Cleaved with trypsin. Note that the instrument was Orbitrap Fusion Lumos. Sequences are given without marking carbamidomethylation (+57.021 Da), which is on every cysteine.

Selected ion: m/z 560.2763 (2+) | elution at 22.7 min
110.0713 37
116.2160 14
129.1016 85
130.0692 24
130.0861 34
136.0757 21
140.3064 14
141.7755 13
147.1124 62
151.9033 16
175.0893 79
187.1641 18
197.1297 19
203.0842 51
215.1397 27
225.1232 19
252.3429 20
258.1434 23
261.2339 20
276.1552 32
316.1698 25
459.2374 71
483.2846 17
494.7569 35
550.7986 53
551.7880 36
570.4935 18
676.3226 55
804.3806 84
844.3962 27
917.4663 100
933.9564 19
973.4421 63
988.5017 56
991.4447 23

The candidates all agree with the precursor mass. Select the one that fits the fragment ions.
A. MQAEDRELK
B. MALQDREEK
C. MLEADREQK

The answer is MALQDREEK, option B.

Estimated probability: 99%
Annotated peaks: 129.1016 is y1-H2O | 130.0861 is y1-NH3 | 147.1124 is y1 | 175.0893 is a2 | 203.0842 is b2 | 258.1434 is y2-H2O | 276.1552 is y2 | 316.1698 is b3 | 459.2374 is y7^2 | 494.7569 is y8^2 | 676.3226 is y5 | 804.3806 is y6 | 844.3962 is b7 | 917.4663 is y7 | 973.4421 is b8 | 988.5017 is y8